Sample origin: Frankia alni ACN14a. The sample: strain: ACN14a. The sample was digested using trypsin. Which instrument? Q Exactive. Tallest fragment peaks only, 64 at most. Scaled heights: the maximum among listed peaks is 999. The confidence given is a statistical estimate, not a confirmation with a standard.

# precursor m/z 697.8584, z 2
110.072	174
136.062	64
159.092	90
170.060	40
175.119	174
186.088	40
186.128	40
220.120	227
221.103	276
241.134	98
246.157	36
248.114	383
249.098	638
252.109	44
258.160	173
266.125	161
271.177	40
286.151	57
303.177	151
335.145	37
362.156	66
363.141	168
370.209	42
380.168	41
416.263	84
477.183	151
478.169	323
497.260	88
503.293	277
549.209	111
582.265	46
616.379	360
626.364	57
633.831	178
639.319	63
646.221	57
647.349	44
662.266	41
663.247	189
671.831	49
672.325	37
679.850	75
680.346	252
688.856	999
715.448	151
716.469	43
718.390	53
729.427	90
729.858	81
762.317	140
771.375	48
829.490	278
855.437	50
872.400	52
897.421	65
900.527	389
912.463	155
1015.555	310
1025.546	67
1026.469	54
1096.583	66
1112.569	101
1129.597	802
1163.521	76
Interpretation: QHNDANVLSLGAR, probability 99%
Modifications: none
Molecular formula: C57H95N21O20
Share of listed intensity explained: 71%
Cleavages seen: 12 of 12
Fragment matches: H immonium at 110.072 | y1 at 175.119 | y2 at 246.157 | b2-H2O at 248.114 | b2-NH3 at 249.098 | int. HN at 252.109 | b2 at 266.125 | y3-NH3 at 286.151 | y3 at 303.177 | b3-H2O at 362.156 | b3-NH3 at 363.141 | b3 at 380.168 | y4 at 416.263 | b4-H2O at 477.183 | b4-NH3 at 478.169 | y5 at 503.293 | b5-NH3 at 549.209 | y6 at 616.379 | y12^2+ at 633.831 | b6-H2O at 662.266 | b6-NH3 at 663.247 | precursor-H2O^2+ at 688.856 | y7 at 715.448 | b7-NH3 at 762.317 | y8 at 829.490 | y9 at 900.527 | y10 at 1015.555 | y11-NH3 at 1112.569 | y11 at 1129.597
Probable second peptide in the scan: GGAIALGHALGGSGTR, 2+, precursor 697.88. Ions: b3 at 186.088 | b5 at 370.209 | y7 at 647.349 | y8 at 718.390 | y10 at 912.463 | y11 at 1025.546 | y12 at 1096.583